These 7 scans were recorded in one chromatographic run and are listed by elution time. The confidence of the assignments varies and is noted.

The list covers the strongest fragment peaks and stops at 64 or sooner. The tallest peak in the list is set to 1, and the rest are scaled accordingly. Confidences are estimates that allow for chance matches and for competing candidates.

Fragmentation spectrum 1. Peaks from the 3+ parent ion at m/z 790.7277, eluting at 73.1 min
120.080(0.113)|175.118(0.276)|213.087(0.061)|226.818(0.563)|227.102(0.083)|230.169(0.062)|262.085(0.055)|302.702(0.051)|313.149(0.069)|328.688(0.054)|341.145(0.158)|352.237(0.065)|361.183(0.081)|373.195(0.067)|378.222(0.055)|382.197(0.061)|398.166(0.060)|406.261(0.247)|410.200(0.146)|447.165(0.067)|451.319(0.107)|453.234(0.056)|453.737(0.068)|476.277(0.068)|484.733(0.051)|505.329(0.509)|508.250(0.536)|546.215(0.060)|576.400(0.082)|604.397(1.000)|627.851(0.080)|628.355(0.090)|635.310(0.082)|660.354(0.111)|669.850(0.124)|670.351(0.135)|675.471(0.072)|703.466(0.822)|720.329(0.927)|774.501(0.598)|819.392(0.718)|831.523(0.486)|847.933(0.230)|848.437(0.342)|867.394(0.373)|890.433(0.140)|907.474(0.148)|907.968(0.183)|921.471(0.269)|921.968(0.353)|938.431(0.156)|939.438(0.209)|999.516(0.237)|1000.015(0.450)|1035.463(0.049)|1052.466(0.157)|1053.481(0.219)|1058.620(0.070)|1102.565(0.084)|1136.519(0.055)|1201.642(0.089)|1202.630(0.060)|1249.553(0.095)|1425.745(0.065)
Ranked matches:
1. (+304.21)-TVVVAGPENM(+15.99)NAFPDFADR (99%)
Chemical formula: C98[13C]7H161N25[15N]2O33S; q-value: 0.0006
Fragment annotation:
120.080(0.113) Imm-F|175.118(0.276) y1|213.087(0.061) int. PD|226.818(0.563) ?|227.102(0.083) int. PE|230.169(0.062) ?|262.085(0.055) int. NM(+15.99)|302.702(0.051) ?|313.149(0.069) ?|328.688(0.054) ?|341.145(0.158) int. PEN|352.237(0.065) ?|361.183(0.081) y3|373.195(0.067) ?|378.222(0.055) ?|382.197(0.061) ?|398.166(0.060) int. GPEN|406.261(0.247) b1|410.200(0.146) ?|447.165(0.067) int. NM(+15.99)NA|451.319(0.107) ?|453.234(0.056) ?|453.737(0.068) ?|476.277(0.068) ?|484.733(0.051) ?|505.329(0.509) b2|508.250(0.536) y4|546.215(0.060) int. PDFAD|576.400(0.082) a3|604.397(1.000) b3|627.851(0.080) ?|628.355(0.090) ?|635.310(0.082) ?|660.354(0.111) ?|669.850(0.124) ?|670.351(0.135) ?|675.471(0.072) a4|703.466(0.822) b4|720.329(0.927) y6|774.501(0.598) b5|819.392(0.718) ?|831.523(0.486) b6|847.933(0.230) ?|848.437(0.342) ?|867.394(0.373) y7|890.433(0.140) ?|907.474(0.148) ?|907.968(0.183) ?|921.471(0.269) ?|921.968(0.353) ?|938.431(0.156) y8|939.438(0.209) ?|999.516(0.237) ?|1000.015(0.450) ?|1035.463(0.049) ?|1052.466(0.157) ?|1053.481(0.219) ?|1058.620(0.070) ?|1102.565(0.084) ?|1136.519(0.055) ?|1201.642(0.089) ?|1202.630(0.060) ?|1249.553(0.095) y11-CH4SO|1425.745(0.065) ?
Probably mixed in: (+304.21)-GNPTVEAEVHLEGGFVGMAAAPSGASTGSR (4+), giving b2 at 476.277, y7 at 635.310, y9 at 819.392, y10 at 890.433, b8 at 1102.565, b9 at 1201.642

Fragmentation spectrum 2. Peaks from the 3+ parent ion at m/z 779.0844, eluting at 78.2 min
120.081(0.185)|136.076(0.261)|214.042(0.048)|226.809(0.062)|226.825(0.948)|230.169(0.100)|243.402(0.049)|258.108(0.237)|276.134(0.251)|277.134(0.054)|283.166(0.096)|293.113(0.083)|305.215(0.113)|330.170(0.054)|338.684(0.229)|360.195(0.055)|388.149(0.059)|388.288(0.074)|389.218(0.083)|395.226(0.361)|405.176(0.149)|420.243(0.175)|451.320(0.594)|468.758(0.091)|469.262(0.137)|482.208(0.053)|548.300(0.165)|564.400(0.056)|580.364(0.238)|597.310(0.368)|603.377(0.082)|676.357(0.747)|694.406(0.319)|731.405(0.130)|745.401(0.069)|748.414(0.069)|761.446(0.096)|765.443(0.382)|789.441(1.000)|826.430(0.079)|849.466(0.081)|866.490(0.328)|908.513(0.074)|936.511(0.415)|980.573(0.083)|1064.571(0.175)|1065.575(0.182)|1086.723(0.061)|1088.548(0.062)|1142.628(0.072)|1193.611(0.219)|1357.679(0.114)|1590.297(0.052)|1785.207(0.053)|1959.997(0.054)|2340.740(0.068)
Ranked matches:
1. (+304.21)-DQQLFQEYLTANEK(+304.21) (65%)
2. (+304.21)-DQQIFQEYLTANEK(+304.21) (30%)
These differ only by I and L, which have the same mass.
Fragment annotation (first sequence):
120.081(0.185) Imm-F|136.076(0.261) Imm-Y|214.042(0.048) ?|226.809(0.062) ?|226.825(0.948) ?|230.169(0.100) ?|243.402(0.049) ?|258.108(0.237) int. QE|276.134(0.251) int. FQ|277.134(0.054) ?|283.166(0.096) ?|293.113(0.083) int. EY|305.215(0.113) cleaved tag|330.170(0.054) ?|338.684(0.229) ?|360.195(0.055) ?|388.149(0.059) ?|388.288(0.074) ?|389.218(0.083) int. QLF|395.226(0.361) ?|405.176(0.149) int. FQE|420.243(0.175) b1|451.320(0.594) y1|468.758(0.091) ?|469.262(0.137) ?|482.208(0.053) ?|548.300(0.165) b2|564.400(0.056) ?|580.364(0.238) y2|597.310(0.368) ?|603.377(0.082) ?|676.357(0.747) b3|694.406(0.319) y3|731.405(0.130) ?|745.401(0.069) ?|748.414(0.069) y4-NH3|761.446(0.096) a4|765.443(0.382) y4|789.441(1.000) b4|826.430(0.079) ?|849.466(0.081) y5-NH3|866.490(0.328) y5|908.513(0.074) a5|936.511(0.415) b5|980.573(0.083) ?|1064.571(0.175) b6|1065.575(0.182) b6 M+1|1086.723(0.061) ?|1088.548(0.062) ?|1142.628(0.072) y7|1193.611(0.219) b7|1357.679(0.114) ?|1590.297(0.052) ?|1785.207(0.053) ?|1959.997(0.054) ?|2340.740(0.068) ?

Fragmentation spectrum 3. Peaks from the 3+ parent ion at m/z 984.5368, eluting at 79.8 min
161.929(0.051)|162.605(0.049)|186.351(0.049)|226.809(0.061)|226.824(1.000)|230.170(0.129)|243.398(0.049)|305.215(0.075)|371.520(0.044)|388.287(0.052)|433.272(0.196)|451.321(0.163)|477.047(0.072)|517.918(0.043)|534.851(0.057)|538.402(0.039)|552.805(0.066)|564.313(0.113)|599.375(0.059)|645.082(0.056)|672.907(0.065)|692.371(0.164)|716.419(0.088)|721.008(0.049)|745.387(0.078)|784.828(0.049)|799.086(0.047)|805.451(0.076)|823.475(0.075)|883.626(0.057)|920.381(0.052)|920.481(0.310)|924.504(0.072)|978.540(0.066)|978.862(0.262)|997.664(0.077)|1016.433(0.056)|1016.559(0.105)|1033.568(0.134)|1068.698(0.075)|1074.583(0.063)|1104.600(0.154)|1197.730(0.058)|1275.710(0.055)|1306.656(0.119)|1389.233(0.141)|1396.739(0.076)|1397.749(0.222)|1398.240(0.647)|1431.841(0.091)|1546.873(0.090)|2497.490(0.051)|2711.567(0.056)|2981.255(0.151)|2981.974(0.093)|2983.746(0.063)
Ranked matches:
1. (+304.21)-QMQLDLASDVDSFEANK(+304.21)K(+304.21) (99%)
Chemical formula: C110[13C]21H214N26[15N]6O41S; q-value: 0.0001
Fragment annotation:
161.929(0.051) ?|162.605(0.049) ?|186.351(0.049) ?|226.809(0.061) ?|226.824(1.000) ?|230.170(0.129) ?|243.398(0.049) ?|305.215(0.075) cleaved tag|371.520(0.044) ?|388.287(0.052) ?|433.272(0.196) b1|451.321(0.163) y1|477.047(0.072) ?|517.918(0.043) ?|534.851(0.057) y4 2+|538.402(0.039) ?|552.805(0.066) ?|564.313(0.113) b2|599.375(0.059) y5 2+|645.082(0.056) ?|672.907(0.065) y6 2+|692.371(0.164) b3|716.419(0.088) y7 2+|721.008(0.049) ?|745.387(0.078) ?|784.828(0.049) ?|799.086(0.047) ?|805.451(0.076) b4|823.475(0.075) y9 2+|883.626(0.057) y2|920.381(0.052) ?|920.481(0.310) b5|924.504(0.072) y11 2+|978.540(0.066) precursor-H2O 3+|978.862(0.262) precursor-NH3 3+|997.664(0.077) y3|1016.433(0.056) ?|1016.559(0.105) y13 2+|1033.568(0.134) b6|1068.698(0.075) y4|1074.583(0.063) ?|1104.600(0.154) b7|1197.730(0.058) y5|1275.710(0.055) ?|1306.656(0.119) b9|1389.233(0.141) ?|1396.739(0.076) ?|1397.749(0.222) ?|1398.240(0.647) ?|1431.841(0.091) y7|1546.873(0.090) y8|2497.490(0.051) ?|2711.567(0.056) ?|2981.255(0.151) ?|2981.974(0.093) ?|2983.746(0.063) ?

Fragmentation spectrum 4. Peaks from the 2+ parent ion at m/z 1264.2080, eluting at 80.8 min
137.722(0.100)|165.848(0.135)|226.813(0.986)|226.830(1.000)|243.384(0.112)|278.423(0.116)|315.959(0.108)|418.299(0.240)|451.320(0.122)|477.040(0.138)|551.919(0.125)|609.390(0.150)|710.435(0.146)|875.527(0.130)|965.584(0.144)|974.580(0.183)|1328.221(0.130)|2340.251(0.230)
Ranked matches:
1. (+304.21)-IADGTIVTSDVADAAITSAK(+304.21) (90%)
Chemical formula: C97[13C]14H189N23[15N]4O38; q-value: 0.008
Fragment annotation:
137.722(0.100) ?|165.848(0.135) ?|226.813(0.986) ?|226.830(1.000) ?|243.384(0.112) ?|278.423(0.116) ?|315.959(0.108) ?|418.299(0.240) b1|451.320(0.122) y1|477.040(0.138) ?|551.919(0.125) ?|609.390(0.150) y3|710.435(0.146) y4|875.527(0.130) b6|965.584(0.144) y7|974.580(0.183) b7|1328.221(0.130) ?|2340.251(0.230) ?

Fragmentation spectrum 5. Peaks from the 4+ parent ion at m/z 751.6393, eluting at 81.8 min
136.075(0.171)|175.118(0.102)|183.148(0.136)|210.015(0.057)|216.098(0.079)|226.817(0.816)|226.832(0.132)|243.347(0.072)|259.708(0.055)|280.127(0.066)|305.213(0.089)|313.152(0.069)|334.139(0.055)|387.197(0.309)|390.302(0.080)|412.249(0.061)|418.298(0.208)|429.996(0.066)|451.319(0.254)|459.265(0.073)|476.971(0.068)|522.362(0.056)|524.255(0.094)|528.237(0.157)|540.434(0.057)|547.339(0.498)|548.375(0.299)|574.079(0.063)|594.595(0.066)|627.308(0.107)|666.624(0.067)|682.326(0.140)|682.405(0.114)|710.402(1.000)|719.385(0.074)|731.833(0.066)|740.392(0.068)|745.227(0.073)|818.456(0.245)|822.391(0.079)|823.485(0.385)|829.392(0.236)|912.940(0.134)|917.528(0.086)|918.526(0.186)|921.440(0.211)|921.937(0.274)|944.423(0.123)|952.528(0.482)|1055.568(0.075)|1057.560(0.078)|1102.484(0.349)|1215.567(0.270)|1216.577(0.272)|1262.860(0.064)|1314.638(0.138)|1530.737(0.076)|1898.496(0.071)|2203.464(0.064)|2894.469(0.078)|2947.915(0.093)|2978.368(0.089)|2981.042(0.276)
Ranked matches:
1. (+304.21)-IEYIEPLPTNSQVLGTDFGTHPDR (99%)
Chemical formula: C128[13C]7H208N32[15N]2O43; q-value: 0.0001
Fragment annotation:
136.075(0.171) Imm-Y|175.118(0.102) y1|183.148(0.136) ?|210.015(0.057) ?|216.098(0.079) int. TN|226.817(0.816) ?|226.832(0.132) ?|243.347(0.072) ?|259.708(0.055) ?|280.127(0.066) ?|305.213(0.089) cleaved tag|313.152(0.069) y5 2+|334.139(0.055) ?|387.197(0.309) y3|390.302(0.080) a1|412.249(0.061) ?|418.298(0.208) b1|429.996(0.066) ?|451.319(0.254) ?|459.265(0.073) ?|476.971(0.068) ?|522.362(0.056) ?|524.255(0.094) y4|528.237(0.157) int. PTNSQ|540.434(0.057) ?|547.339(0.498) b2|548.375(0.299) ?|574.079(0.063) ?|594.595(0.066) ?|627.308(0.107) int. PTNSQV|666.624(0.067) ?|682.326(0.140) y6|682.405(0.114) a3|710.402(1.000) b3|719.385(0.074) ?|731.833(0.066) ?|740.392(0.068) ?|745.227(0.073) ?|818.456(0.245) ?|822.391(0.079) y15 2+|823.485(0.385) b4|829.392(0.236) y7|912.940(0.134) ?|917.528(0.086) ?|918.526(0.186) ?|921.440(0.211) y17 2+|921.937(0.274) y17 2+ M+1|944.423(0.123) y8|952.528(0.482) b5|1055.568(0.075) ?|1057.560(0.078) ?|1102.484(0.349) y10|1215.567(0.270) y11|1216.577(0.272) y11 M+1|1262.860(0.064) ?|1314.638(0.138) y12|1530.737(0.076) ?|1898.496(0.071) ?|2203.464(0.064) ?|2894.469(0.078) ?|2947.915(0.093) ?|2978.368(0.089) ?|2981.042(0.276) ?
Probably mixed in: (+304.21)-IDEGVVFEGASYMPK(+304.21) (3+), giving y1 at 451.319, y2 at 548.375, b4 at 719.385, b5 at 818.456, b6 at 917.528, y7 at 1057.560

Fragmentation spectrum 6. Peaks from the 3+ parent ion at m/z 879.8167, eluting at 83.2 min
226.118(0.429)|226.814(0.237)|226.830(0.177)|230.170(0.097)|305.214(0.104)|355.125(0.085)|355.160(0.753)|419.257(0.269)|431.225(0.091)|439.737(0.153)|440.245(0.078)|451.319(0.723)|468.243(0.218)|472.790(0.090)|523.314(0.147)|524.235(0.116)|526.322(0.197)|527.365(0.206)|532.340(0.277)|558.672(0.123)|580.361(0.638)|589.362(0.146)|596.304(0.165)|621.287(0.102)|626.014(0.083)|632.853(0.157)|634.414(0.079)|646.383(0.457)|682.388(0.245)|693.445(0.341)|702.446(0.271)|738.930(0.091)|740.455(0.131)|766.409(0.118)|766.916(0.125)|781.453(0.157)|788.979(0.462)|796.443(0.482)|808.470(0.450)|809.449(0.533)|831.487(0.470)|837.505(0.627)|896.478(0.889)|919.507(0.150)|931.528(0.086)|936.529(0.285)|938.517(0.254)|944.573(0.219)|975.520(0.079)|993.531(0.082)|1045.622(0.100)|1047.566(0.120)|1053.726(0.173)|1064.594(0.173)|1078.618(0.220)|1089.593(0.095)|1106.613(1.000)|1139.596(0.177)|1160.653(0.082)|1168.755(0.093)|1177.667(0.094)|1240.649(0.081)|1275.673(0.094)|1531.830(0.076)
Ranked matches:
1. (+304.21)-NLNYSPLPQELQQDLEK(+304.21) (99%)
Chemical formula: C105[13C]14H191N25[15N]4O37; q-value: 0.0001
Fragment annotation:
226.118(0.429) int. PQ|226.814(0.237) ?|226.830(0.177) ?|230.170(0.097) ?|305.214(0.104) cleaved tag|355.125(0.085) ?|355.160(0.753) int. PQE|419.257(0.269) b1|431.225(0.091) ?|439.737(0.153) ?|440.245(0.078) ?|451.319(0.723) y1|468.243(0.218) int. LPQE|472.790(0.090) ?|523.314(0.147) ?|524.235(0.116) ?|526.322(0.197) ?|527.365(0.206) ?|532.340(0.277) b2|558.672(0.123) ?|580.361(0.638) y2|589.362(0.146) ?|596.304(0.165) int. PQELQ|621.287(0.102) ?|626.014(0.083) ?|632.853(0.157) ?|634.414(0.079) ?|646.383(0.457) b3|682.388(0.245) ?|693.445(0.341) y3|702.446(0.271) ?|738.930(0.091) ?|740.455(0.131) ?|766.409(0.118) y10 2+|766.916(0.125) y10 2+ M+1|781.453(0.157) a4|788.979(0.462) ?|796.443(0.482) ?|808.470(0.450) y4|809.449(0.533) b4|831.487(0.470) ?|837.505(0.627) ?|896.478(0.889) b5|919.507(0.150) y5-NH3|931.528(0.086) ?|936.529(0.285) y5|938.517(0.254) ?|944.573(0.219) ?|975.520(0.079) b6-H2O|993.531(0.082) b6|1045.622(0.100) ?|1047.566(0.120) y6-NH3|1053.726(0.173) ?|1064.594(0.173) y6|1078.618(0.220) a7|1089.593(0.095) b7-NH3|1106.613(1.000) b7|1139.596(0.177) ?|1160.653(0.082) y7-NH3|1168.755(0.093) ?|1177.667(0.094) y7|1240.649(0.081) ?|1275.673(0.094) ?|1531.830(0.076) y10

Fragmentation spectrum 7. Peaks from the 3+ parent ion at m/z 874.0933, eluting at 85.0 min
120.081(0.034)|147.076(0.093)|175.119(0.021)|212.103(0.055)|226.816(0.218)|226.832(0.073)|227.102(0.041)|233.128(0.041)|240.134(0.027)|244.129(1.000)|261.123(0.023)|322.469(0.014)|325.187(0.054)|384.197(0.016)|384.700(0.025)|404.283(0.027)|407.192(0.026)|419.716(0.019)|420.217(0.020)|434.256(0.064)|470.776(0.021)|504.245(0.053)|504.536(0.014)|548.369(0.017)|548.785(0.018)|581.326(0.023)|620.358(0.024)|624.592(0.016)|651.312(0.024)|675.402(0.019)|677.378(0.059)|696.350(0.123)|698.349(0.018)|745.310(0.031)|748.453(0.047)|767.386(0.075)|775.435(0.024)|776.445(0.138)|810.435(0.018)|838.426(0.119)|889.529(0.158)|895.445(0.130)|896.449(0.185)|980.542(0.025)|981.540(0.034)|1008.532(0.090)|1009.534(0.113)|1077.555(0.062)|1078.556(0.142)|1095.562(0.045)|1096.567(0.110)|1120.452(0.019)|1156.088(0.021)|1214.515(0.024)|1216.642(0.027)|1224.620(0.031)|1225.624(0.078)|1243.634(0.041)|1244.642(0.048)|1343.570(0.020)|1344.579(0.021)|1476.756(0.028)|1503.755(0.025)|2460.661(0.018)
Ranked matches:
1. (+304.21)-VTDGVLPNIESADQM(+15.99)YMNFR (45%)
2. (+304.21)-VTDGVLPNIESADQMYM(+15.99)NFR (45%)
Localization is not certain.
Fragment annotation (first sequence):
120.081(0.034) Imm-F|147.076(0.093) ?|175.119(0.021) y1|212.103(0.055) ?|226.816(0.218) ?|226.832(0.073) ?|227.102(0.041) ?|233.128(0.041) ?|240.134(0.027) ?|244.129(1.000) ?|261.123(0.023) ?|322.469(0.014) ?|325.187(0.054) ?|384.197(0.016) ?|384.700(0.025) ?|404.283(0.027) b1|407.192(0.026) ?|419.716(0.019) ?|420.217(0.020) ?|434.256(0.064) ?|470.776(0.021) ?|504.245(0.053) ?|504.536(0.014) ?|548.369(0.017) ?|548.785(0.018) ?|581.326(0.023) ?|620.358(0.024) b3|624.592(0.016) ?|651.312(0.024) ?|675.402(0.019) ?|677.378(0.059) b4|696.350(0.123) ?|698.349(0.018) ?|745.310(0.031) ?|748.453(0.047) a5|767.386(0.075) ?|775.435(0.024) ?|776.445(0.138) b5|810.435(0.018) ?|838.426(0.119) ?|889.529(0.158) b6|895.445(0.130) ?|896.449(0.185) ?|980.542(0.025) ?|981.540(0.034) ?|1008.532(0.090) ?|1009.534(0.113) ?|1077.555(0.062) ?|1078.556(0.142) ?|1095.562(0.045) ?|1096.567(0.110) ?|1120.452(0.019) y8|1156.088(0.021) ?|1214.515(0.024) ?|1216.642(0.027) ?|1224.620(0.031) ?|1225.624(0.078) ?|1243.634(0.041) ?|1244.642(0.048) ?|1343.570(0.020) y11-CH4SO|1344.579(0.021) y11-CH4SO M+1|1476.756(0.028) ?|1503.755(0.025) ?|2460.661(0.018) ?

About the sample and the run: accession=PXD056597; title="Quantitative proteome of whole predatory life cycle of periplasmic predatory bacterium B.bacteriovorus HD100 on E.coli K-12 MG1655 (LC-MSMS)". This one is from Bdellovibrio bacteriovorus HD100. Recorded for this sample: strain: HD100 and K-12 MG1655; material: cell pellet; genotype: wild type; medium: Ca/HEPES buffer. Proteolysis was carried out with trypsin. MS instrument: Orbitrap Fusion Lumos.